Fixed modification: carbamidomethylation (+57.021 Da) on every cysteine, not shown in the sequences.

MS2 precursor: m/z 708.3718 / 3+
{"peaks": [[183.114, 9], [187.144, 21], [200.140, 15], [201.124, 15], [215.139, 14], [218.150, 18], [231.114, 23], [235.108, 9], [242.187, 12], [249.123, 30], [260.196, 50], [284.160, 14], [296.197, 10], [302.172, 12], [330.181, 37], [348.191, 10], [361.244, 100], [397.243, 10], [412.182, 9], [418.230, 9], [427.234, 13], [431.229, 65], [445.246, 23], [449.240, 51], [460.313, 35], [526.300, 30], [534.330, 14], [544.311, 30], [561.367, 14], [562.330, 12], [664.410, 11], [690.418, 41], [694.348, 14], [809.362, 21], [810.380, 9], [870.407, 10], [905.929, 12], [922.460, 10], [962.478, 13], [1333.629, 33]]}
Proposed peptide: KAYVSLKPGQEIN(+0.98)FEAEAK (90%)
Mods: deamidation on N13
Formula: C96H151N23O31
Monoisotopic mass: 2122.0946 Da
Precursor mass error: -0.5 ppm
Matched intensity: 21%
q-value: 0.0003
From protein: Large ribosomal subunit protein uL23 (rplW, Q1LI39)
Measured neutral mass: 2122.094 Da
Identified fragments:
b2-17 183.11
b2 200.14
y2-17 201.12
y2 218.15
internal PGQE 412.18
y4 418.23
b4-17 445.25
y6 694.35
y7 809.36
y8 922.46
y17(2+) 962.48
y12 1333.63

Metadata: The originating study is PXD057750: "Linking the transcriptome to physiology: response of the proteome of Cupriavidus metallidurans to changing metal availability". The specimen is from Cupriavidus metallidurans CH34. The digestion used trypsin. MS instrument: Orbitrap Exploris 480 | fragmentation: HCD.